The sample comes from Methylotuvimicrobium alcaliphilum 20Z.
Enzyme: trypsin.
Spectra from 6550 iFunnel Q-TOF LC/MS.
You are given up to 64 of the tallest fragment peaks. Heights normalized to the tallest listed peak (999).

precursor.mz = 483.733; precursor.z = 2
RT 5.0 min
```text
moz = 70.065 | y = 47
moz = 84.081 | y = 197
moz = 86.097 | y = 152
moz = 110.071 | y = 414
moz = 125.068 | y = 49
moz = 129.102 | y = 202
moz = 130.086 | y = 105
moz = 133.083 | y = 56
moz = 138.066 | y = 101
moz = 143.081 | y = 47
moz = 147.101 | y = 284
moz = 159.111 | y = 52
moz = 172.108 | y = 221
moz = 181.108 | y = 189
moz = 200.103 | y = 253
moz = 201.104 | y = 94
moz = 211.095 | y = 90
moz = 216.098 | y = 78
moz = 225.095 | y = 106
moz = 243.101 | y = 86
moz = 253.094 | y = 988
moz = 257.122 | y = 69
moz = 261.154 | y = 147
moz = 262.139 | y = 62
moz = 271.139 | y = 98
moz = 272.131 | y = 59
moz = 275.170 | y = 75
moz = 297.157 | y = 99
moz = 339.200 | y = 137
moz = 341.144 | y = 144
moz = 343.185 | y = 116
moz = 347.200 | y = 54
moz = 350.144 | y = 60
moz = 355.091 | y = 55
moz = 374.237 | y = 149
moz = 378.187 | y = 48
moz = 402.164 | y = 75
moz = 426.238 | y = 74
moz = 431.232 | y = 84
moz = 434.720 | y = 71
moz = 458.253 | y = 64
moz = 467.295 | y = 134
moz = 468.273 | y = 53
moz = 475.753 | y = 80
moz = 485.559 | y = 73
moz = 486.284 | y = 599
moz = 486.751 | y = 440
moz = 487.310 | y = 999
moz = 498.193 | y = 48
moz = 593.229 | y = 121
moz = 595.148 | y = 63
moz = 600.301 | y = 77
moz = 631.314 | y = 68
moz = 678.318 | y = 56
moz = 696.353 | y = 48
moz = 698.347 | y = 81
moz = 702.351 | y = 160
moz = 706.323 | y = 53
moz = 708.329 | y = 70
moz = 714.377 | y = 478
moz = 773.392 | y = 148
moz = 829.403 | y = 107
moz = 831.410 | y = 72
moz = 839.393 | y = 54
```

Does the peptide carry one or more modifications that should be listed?
No, nothing to report.

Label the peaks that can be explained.
261.154 = y2; 374.237 = y3; 714.377 = y6; 829.403 = y7; 253.094 = b2; 350.144 = b3; 593.229 = b5; 706.323 = b6; 129.102 = y1-H2O; 130.086 = y1-NH3; 600.301 = y5-NH3; 402.164 = b7-NH3++; 225.095 = a2; 678.318 = a6; 341.144 = int. PNE; 70.065 = imm. P; 84.081 = imm. K-NH3; 86.097 = imm. L/I; 110.071 = imm. H

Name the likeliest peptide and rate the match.
HDPNELNK
Probability correct: 0.99

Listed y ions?
y2, y3, y6 and y7.

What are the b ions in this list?
b2, b3, b5 and b6.